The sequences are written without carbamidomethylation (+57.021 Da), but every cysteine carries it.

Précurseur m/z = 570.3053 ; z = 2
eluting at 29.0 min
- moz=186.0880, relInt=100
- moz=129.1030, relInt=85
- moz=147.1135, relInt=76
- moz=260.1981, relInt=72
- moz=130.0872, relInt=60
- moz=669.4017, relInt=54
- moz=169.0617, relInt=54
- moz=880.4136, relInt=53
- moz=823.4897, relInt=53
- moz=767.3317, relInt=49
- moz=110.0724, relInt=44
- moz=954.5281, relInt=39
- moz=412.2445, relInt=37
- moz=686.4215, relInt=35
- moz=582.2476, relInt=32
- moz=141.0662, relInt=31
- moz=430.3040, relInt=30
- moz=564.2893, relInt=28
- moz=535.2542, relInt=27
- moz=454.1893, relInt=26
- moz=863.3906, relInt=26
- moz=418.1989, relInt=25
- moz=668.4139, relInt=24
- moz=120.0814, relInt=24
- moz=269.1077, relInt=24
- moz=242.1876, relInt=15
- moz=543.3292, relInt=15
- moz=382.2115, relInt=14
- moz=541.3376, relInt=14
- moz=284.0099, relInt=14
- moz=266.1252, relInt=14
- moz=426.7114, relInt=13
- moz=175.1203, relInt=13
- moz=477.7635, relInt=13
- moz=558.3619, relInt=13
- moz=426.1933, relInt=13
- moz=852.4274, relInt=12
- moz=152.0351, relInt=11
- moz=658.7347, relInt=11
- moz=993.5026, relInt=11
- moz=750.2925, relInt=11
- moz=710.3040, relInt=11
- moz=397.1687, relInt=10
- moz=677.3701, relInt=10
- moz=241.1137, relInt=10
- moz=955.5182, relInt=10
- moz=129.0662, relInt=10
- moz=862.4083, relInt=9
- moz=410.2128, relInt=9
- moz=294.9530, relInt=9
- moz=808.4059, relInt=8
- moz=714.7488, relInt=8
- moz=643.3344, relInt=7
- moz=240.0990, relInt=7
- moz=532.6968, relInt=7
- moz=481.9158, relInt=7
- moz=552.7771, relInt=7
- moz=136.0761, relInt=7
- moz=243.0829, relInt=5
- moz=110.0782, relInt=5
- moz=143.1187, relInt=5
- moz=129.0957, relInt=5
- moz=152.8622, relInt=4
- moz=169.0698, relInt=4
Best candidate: GQMHQQGILK - 0.99
PTMs: none; Formula: C48H82N16O14S; Bond coverage: 8 of 9; Protein match: CCR4-NOT transcription complex subunit 1 (CNOT1, A5YKK6); Order not shown by the fragments: G1-Q2
Peak annotations: imm H 110.0724; y1-H2O 129.1030; y1-NH3 130.0872; y1 147.1135; b2-NH3 169.0617; b2 186.0880; internal-MH-CO 241.1137; y2-H2O 242.1876; y2 260.1981; internal-HQ 266.1252; internal-MH 269.1077; internal-QMH 397.1687; y7^2+ 412.2445; a4 426.1933; y4 430.3040; b4 454.1893; y8^2+ 477.7635; y5-NH3 541.3376; y5 558.3619; b5 582.2476; y6-NH3 669.4017; y6 686.4215; b6 710.3040; b7 767.3317; y7 823.4897; b8-H2O 862.4083; b8-NH3 863.3906; b8 880.4136; y8 954.5281; b9 993.5026

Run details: Sample: Homo sapiens. The fragmentation method was HCD.